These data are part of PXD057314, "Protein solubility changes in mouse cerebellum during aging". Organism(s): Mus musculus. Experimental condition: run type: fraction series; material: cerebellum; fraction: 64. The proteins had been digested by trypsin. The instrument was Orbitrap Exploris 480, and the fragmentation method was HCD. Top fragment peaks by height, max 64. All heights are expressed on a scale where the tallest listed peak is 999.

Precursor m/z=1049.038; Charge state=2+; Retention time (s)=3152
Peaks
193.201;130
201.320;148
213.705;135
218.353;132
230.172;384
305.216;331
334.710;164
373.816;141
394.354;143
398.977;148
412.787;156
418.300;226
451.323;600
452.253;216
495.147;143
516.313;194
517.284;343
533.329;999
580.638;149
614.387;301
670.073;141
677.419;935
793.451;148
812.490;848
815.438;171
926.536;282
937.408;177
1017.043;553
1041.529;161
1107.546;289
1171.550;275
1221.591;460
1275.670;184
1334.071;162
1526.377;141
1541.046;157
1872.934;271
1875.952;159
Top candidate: [TMTpro]-M[Oxidation]QQNGYENPTYK[TMTpro] (99%)
Modifications: a TMTpro tag on the N-terminus, oxidation on M1 and a TMTpro tag on K12
Elemental formula: C79[13C]14H143N19[15N]4O29S
Theoretical neutral mass: 2096.0494 Da
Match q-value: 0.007
From protein: Amyloid-beta precursor protein (App, P12023)
Location: 752-763
Neutral mass: 2096.061 Da
Fragment annotation: y1 = 451.323 | y2 = 614.387 | y4 = 812.490 | y5 = 926.536 | y8 = 1275.670 | b1 = 452.253 | b7 = 1171.550 | b2-CH4SO = 516.313 | b5-CH4SO = 815.438 | b7-CH4SO = 1107.546 | b8-CH4SO = 1221.591 | p-CH4SO++ = 1017.043 | tag ion = 305.216